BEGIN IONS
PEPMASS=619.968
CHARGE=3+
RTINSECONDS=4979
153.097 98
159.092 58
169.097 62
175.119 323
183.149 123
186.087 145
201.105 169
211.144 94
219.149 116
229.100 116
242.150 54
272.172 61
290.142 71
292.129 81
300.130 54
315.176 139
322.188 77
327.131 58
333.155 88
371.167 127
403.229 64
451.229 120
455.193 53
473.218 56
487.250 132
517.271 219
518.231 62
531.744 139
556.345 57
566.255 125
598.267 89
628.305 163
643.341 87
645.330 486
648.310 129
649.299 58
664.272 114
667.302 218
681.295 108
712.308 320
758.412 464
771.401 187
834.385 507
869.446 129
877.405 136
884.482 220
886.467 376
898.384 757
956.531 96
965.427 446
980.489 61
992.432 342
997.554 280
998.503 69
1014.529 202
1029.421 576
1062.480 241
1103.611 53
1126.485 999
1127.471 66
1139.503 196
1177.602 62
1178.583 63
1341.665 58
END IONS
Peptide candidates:
1. NANAFYYQQLQNLDR (confidence 99%)
Modifications: none
Explained intensity: 29%
Cleavages seen: 13 of 14
Protein: Hemocyanin/hexamerin middle domain-containing protein (g.40478, A0A1B6FQ89)
Position in protein: 310-324
Neutral mass: 1856.882 Da
Stretches of unproven order: N1-A2
Fragment annotation: 175.119: y1, 186.087: b2, 290.142: y2, 300.130: b3, 333.155: internal-NAF, 371.167: b4, 403.229: y3, 455.193: internal-YYQ, 517.271: y4, 518.231: b5, 628.305: y5-NH3, 645.330: y5, 664.272: b6-NH3, 681.295: b6, 758.412: y6, 869.446: y7-NH3, 886.467: y7, 1014.529: y8, 1177.602: y9

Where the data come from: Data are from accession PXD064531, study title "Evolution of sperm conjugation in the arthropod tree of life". The sample: organism: Cuerna striata; material: spermatostyles (pooled from several males); extract: SDS-PAGE gel slice, in-gel tryptic digest; fraction: gel slice 3. Proteolytic enzyme: trypsin. For these measurements the instrument was Orbitrap Fusion Lumos.